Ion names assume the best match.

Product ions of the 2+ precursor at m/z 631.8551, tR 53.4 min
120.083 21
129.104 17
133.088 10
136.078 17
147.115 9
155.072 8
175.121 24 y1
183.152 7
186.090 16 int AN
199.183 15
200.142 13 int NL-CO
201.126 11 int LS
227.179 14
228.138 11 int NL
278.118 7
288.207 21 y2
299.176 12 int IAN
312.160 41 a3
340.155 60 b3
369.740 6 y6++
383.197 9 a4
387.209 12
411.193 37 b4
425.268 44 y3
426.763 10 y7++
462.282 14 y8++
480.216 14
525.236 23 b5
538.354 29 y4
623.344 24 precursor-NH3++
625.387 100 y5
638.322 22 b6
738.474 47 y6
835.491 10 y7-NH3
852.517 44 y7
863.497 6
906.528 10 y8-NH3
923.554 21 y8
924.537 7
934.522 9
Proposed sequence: [Gln->pyro-Glu]-QDIANLSIHLR
Confidence: 99%
Monoisotopic mass: 1261.6779 Da
Error: +14.1 ppm
Share of listed intensity explained: 79%
Cleavages seen: 8 of 10
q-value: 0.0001
Residues whose order the peaks leave open: Q1-I3

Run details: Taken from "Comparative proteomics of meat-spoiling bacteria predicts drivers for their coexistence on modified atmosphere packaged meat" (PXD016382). Experimental condition: material: bacterial cells; medium: meat simulation medium; time: exponential growth phase. The protease here was trypsin. Recorded with HCD fragmentation (instrument: Q Exactive HF-X).